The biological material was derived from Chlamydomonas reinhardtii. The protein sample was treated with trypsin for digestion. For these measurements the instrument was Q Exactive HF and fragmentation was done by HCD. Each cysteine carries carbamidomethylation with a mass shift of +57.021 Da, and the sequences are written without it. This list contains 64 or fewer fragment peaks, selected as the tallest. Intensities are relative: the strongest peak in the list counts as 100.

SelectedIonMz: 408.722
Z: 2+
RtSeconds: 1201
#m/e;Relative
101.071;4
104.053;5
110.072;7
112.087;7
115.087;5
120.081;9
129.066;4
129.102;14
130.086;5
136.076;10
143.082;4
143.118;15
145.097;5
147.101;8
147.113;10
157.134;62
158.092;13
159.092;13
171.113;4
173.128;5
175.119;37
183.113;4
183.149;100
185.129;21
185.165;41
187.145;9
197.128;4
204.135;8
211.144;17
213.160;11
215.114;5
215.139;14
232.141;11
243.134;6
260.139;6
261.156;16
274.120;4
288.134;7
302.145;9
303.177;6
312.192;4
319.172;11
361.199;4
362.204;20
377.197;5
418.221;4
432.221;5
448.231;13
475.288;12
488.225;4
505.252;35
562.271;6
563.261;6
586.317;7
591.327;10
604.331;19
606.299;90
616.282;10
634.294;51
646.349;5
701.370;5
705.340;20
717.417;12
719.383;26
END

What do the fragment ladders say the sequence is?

Precursor m/z 408.722 at 2+ works out to 815.429 Da neutral mass.

For the y series, read from the C-terminus and start from water plus a proton (19.018):
y1 175.119: +156.101 = R
y2 232.141: +57.022 = G
y3 319.172: +87.031 = S
y4 505.252: +186.080 = W
y5 606.299: +101.047 = T
y6 719.383: +113.084 = L/I
Intact peptide (MH+) less the final y ion: 97.05 = P

The b ladder begins at 1.007 (a proton) and is read from the N-terminus:
b2 211.144: +210.137 = a gap (could be L/I + P, in either order)
b3 312.192: +101.048 = T

Sequence matched: PITWSGR (theoretical mass 815.429 Da). These steps cannot tell L from I.

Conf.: firm
Peak annotations: y1+ at 175.119; y2+ at 232.141; y3+ at 319.172; y4+ at 505.252; y5+ at 606.299; y6+ at 719.383; b2+ at 211.144; b3+ at 312.192; y1-NH3+ at 158.092; y2-NH3+ at 215.114; y3-NH3+ at 302.145; y4-NH3+ at 488.225; y6-H2O+ at 701.370; a2+ at 183.149; int. IT-CO at 187.145; int. IT-H2O at 197.128; int. IT at 215.139; int. TW-CO at 260.139; int. WS at 274.120; int. TW at 288.134; immonium R-NH3 at 112.087; immonium W at 159.092